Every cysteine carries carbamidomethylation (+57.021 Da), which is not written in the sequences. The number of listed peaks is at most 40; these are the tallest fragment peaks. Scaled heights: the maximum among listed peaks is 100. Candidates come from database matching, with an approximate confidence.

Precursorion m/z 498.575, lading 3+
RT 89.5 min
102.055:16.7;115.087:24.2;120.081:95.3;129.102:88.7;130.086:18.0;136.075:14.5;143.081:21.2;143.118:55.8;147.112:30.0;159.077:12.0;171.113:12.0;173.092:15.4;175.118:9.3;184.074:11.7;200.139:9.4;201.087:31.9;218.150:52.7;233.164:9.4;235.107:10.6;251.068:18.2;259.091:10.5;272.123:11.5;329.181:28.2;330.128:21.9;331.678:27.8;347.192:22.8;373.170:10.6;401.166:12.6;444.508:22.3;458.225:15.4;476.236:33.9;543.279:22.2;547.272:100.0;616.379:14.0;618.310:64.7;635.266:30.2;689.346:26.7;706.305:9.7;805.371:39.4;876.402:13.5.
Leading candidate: GLKEDFDAAAEEAK
Certainty: 99%
Formula: C64H100N16O25 | Calculated mass: 1492.7046 Da | Matched intensity: 83% | Bond coverage: 9 of 13 | From protein: ACB domain-containing protein (D9Q98_006846, A0A9D4YU83)
Annotation:
102.06 → immonium E
115.09 → int(AA-28)
120.08 → immonium F
129.10 → y1-18
130.09 → y1-17
143.08 → int(AA)
143.12 → a2
147.11 → y1
171.11 → b2
173.09 → int(AE-28)
200.14 → y2-18
201.09 → int(AE)
218.15 → y2
259.09 → int(EE)
272.12 → int(AAE)
329.18 → y3-18
330.13 → int(AEE)
347.19 → y3
373.17 → int(KED)
401.17 → int(AAEE)
458.23 → y4-18
476.24 → y4
543.28 → b5
547.27 → y5
618.31 → y6
689.35 → y7
805.37 → b7
876.40 → b8

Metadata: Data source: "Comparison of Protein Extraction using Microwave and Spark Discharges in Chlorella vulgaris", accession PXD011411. Source organism: Chlorella vulgaris. Experimental condition: material: whole cells; treatment: spark discharge; extract: pellet; time: directly processed. Protein digestion was performed with trypsin. The instrument in this experiment was Q Exactive; ions were fragmented by HCD.